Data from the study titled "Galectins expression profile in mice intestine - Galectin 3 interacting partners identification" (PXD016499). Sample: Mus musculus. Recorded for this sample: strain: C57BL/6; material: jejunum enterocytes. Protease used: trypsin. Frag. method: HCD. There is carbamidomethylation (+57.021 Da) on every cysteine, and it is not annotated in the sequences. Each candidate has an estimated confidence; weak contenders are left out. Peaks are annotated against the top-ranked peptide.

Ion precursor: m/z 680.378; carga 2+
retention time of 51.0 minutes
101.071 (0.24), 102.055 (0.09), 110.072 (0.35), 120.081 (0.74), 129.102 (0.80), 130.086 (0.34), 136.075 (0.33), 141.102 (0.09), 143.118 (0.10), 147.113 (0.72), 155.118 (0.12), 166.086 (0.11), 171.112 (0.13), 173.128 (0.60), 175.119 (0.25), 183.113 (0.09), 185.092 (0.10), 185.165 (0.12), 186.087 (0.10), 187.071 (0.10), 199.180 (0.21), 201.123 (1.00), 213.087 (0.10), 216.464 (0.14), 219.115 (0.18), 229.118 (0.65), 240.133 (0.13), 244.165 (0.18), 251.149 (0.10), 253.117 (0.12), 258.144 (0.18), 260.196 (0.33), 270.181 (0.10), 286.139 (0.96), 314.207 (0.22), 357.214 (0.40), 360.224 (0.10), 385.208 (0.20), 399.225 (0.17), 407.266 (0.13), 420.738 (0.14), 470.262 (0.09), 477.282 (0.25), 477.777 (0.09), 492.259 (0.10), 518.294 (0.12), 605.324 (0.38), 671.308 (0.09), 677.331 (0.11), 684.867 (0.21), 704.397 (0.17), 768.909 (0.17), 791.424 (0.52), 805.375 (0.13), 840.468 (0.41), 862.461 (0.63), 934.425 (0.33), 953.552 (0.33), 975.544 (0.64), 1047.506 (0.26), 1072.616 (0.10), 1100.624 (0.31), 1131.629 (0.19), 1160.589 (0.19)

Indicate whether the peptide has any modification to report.
Nope.

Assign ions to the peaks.
102.055 immonium E; 129.102 y1-H2O+; 130.086 y1-NH3+; 147.113 y1+; 201.123 a2+; 229.118 b2+; 258.144 a3+; 270.181 internal GVL; 286.139 b3+; 357.214 a4+; 360.224 y3+; 385.208 b4+; 399.225 internal EGVL; 518.294 y5+; 605.324 y6+; 704.397 y7+; 791.424 y8+; 862.461 y9+; 975.544 y10+; 1131.629 y12+

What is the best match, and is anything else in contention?
VEGVLASVSGTNVK
Certainty: almost certain, 99%